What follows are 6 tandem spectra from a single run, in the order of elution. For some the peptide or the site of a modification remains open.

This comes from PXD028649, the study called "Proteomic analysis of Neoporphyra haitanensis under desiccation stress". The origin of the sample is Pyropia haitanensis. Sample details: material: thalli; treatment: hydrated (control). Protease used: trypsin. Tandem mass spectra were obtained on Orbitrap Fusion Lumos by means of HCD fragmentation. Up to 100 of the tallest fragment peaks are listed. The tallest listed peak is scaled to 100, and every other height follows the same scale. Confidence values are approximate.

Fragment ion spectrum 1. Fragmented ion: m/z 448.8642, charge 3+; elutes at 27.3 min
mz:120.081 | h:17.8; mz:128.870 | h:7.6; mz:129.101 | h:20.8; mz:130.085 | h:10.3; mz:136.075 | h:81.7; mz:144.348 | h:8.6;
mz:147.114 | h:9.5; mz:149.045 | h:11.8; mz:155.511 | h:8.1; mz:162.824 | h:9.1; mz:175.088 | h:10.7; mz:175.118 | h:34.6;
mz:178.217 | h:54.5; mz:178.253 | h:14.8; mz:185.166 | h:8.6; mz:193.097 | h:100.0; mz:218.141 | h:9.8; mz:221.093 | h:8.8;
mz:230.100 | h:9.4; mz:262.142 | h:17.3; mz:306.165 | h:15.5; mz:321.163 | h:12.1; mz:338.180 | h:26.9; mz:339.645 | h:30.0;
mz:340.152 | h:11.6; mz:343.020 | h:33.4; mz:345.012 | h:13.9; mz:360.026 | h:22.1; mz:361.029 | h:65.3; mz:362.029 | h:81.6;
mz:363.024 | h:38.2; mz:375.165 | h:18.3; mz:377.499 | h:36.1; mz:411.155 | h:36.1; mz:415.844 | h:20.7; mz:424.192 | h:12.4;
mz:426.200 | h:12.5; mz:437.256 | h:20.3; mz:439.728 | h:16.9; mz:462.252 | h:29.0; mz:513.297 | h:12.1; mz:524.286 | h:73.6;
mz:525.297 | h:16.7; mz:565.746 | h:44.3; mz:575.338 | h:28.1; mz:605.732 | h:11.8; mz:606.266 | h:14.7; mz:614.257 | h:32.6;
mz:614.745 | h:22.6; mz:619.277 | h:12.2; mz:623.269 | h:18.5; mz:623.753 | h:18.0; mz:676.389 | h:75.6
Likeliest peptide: VDGPEGIDSVYR plus a calcium ion in place of two protons (+37.947 Da), site not determined
Conf.: 0.90
Also possible: nothing close
Peak annotations:
175.118,y1+
338.180,y2+
437.256,y3+
524.286,y4+
424.192,y7++
565.746,y10++
377.499,y10+++
623.269,y11++
415.844,y11+++
321.163,y2-NH3+
614.257,y11-H2O++
614.745,y11-NH3++
136.075,imm. Y

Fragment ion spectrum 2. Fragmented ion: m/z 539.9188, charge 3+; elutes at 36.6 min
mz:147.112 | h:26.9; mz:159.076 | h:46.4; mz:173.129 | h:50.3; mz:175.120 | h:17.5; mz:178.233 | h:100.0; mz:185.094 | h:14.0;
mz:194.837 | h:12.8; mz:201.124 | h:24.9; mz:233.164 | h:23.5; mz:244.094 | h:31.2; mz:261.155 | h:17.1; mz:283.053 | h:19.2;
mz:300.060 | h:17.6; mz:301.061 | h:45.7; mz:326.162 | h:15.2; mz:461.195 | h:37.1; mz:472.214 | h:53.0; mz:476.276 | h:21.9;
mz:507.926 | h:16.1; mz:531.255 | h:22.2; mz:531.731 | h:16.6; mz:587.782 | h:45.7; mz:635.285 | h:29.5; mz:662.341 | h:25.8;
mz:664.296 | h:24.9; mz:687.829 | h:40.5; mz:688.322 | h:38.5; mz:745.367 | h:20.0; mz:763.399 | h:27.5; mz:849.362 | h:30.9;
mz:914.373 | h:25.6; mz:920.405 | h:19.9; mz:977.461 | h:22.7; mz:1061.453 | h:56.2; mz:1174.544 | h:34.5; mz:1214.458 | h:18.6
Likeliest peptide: DQSIIFEVNDNSSK plus a sodium ion in place of a proton (+21.982 Da), site not determined
Conf.: 0.40
Also possible: nothing close
Peak annotations:
147.112,y1+
664.296,y6+
914.373,y8+
1061.453,y9+
1174.544,y10+
587.782,y10++
687.829,y12++
244.094,b2+

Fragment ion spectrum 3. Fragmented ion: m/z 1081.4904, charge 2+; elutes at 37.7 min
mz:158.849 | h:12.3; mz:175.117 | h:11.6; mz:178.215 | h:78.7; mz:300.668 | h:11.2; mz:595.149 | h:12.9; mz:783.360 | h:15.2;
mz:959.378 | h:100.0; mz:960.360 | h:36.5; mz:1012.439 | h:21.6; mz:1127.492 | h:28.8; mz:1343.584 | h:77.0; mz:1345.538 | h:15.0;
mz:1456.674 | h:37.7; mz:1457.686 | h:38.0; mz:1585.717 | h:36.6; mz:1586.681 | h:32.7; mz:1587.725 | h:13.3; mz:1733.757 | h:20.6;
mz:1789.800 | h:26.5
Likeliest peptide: GGGSLGFELSEDQTESQYTR isolated at M+1
Conf.: 0.90
Also possible: nothing close
Peak annotations:
175.117,y1+
783.360,y6+
1127.492,y9+
1343.584,y11+
1456.674,y12+
1585.717,y13+
1789.800,y15+
1457.686,y12+ M+1

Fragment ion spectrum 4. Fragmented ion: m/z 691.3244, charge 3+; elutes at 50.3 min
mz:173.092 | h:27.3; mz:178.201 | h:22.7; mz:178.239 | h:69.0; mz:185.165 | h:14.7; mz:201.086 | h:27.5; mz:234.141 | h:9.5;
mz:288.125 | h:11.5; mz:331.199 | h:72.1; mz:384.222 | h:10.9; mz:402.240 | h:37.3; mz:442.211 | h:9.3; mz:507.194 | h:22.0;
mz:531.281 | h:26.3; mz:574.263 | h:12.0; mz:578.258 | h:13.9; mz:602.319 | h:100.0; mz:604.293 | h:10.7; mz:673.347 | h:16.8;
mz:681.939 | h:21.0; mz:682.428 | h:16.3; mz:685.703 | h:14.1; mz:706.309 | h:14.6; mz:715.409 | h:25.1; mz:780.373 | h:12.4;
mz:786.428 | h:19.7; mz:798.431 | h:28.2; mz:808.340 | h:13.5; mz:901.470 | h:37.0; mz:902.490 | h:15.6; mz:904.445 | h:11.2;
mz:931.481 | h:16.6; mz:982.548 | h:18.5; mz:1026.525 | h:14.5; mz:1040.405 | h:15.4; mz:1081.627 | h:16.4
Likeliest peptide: no reliable match

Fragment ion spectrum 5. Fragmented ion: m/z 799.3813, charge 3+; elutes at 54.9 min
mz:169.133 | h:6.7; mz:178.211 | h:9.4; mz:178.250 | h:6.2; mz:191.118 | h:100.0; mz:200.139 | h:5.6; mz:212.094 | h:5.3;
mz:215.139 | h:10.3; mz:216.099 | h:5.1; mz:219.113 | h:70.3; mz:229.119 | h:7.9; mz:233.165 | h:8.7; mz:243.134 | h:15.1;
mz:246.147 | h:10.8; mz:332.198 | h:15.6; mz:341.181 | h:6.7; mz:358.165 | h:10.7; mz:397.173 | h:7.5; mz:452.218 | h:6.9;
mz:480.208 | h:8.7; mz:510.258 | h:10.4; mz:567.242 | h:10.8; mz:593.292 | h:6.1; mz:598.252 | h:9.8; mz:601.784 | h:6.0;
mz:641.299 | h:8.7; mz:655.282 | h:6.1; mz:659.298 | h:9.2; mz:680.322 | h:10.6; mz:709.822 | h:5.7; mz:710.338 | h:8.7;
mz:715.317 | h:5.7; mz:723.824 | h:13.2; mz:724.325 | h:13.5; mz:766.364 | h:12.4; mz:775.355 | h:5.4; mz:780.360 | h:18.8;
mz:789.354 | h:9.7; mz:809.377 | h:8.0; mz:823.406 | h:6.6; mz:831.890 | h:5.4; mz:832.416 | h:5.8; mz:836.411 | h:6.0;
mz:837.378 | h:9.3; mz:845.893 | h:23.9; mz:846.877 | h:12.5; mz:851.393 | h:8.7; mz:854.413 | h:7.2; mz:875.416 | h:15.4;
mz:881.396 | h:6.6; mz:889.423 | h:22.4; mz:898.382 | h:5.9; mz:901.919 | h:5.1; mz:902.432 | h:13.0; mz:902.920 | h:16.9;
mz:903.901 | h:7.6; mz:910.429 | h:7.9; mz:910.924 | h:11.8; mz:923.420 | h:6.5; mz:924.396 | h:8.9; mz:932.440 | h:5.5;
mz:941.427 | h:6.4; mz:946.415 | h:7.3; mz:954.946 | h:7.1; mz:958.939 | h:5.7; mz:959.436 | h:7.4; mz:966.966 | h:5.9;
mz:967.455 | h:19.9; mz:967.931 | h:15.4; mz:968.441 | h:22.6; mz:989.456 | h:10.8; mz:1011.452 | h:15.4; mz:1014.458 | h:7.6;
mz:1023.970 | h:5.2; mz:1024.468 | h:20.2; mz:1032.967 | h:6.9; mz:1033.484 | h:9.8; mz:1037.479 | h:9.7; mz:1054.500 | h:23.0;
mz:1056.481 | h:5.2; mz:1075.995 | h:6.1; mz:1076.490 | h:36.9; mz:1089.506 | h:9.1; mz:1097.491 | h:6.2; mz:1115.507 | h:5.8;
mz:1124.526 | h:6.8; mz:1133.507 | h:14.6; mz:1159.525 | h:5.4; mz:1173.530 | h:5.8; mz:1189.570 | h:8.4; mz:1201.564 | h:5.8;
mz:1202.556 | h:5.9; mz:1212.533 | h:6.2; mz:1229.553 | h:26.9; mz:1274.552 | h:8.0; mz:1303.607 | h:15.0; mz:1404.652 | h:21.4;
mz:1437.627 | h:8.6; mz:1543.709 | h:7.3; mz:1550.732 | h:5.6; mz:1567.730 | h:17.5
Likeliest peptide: AFLEDGPVYTNISGGPHMIENL + a sodium ion in place of a proton (+21.982 Da) (site open)
Conf.: 0.90
Also possible: nothing close
Peak annotations:
246.147,y2+
397.173,y3+
510.258,y4+
641.299,y5+
875.416,y7+
932.440,y8+
989.456,y9+
1076.490,y10+
1189.570,y11+
1303.607,y12+
1404.652,y13+
1567.730,y14+
910.924,y17++
968.441,y18++
1032.967,y19++
1089.506,y20++
219.113,b2+
332.198,b3+
1075.995,b20++
229.119,y2-NH3+
775.355,y14-H2O++
901.919,y17-H2O++
902.432,y17-NH3++
959.436,y18-H2O++
1023.970,y19-H2O++
1024.468,y19-NH3++
191.118,a2+
215.139,int. LE-CO
216.099,int. TN
243.134,int. LE
358.165,int. LED

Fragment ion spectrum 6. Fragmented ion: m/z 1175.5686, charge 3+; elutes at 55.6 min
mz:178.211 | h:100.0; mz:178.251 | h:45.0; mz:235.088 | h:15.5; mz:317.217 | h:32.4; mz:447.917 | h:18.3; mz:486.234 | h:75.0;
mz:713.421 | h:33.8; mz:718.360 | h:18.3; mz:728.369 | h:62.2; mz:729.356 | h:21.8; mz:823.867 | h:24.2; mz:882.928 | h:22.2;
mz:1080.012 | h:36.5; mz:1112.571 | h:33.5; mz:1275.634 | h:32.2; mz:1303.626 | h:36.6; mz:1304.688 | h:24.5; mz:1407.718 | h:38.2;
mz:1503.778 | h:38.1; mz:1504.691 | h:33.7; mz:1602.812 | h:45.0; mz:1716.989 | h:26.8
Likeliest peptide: VRDDGGKPYVTDNDNYIVDLYFTEPIADAVK + a sodium ion in place of a proton (+21.982 Da) (site open)
Conf.: 0.40
Also possible: nothing close
Peak annotations:
317.217,y3+
713.421,y7+
1112.571,y10+
1275.634,y11+
1602.812,y14+
486.234,b4+
728.369,b7+
1303.626,b12+
823.867,b15++